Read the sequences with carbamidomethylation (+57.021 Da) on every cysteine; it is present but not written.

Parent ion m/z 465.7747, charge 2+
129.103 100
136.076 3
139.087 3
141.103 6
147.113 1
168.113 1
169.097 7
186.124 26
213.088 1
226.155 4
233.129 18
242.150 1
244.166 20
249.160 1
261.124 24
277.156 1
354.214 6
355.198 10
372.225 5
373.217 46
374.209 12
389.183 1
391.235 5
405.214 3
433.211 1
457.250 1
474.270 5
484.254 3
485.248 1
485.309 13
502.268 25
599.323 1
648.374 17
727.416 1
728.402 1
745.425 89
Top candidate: GKPYIQPK, 0.99
Modifications: none
Chemical formula: C44H71N11O11
Theoretical neutral mass: 929.5335 Da
Error: +1.5 ppm
Intensity explained: 94%
Backbone bonds with an ion: 6 of 7
Organism: Homo sapiens
Assigned peaks: 147.113 [y1] | 244.166 [y2] | 372.225 [y3] | 485.309 [y4] | 648.374 [y5] | 745.425 [y6] | 373.217 [y6^2] | 186.124 [b2] | 129.103 [y1-18] | 226.155 [y2-18] | 354.214 [y3-18] | 355.198 [y3-17] | 728.402 [y6-17] | 168.113 [b2-18] | 169.097 [b2-17] | 233.129 [PY-28 internal] | 242.150 [IQ internal] | 249.160 [YI-28 internal] | 261.124 [PY internal] | 277.156 [YI internal] | 374.209 [PYI internal] | 405.214 [YIQ internal] | 502.268 [PYIQ internal] | 599.323 [PYIQP internal] | 136.076 [imm Y]

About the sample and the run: The sample comes from Homo sapiens. The proteins had been digested by trypsin. Ion dissociation was performed by HCD.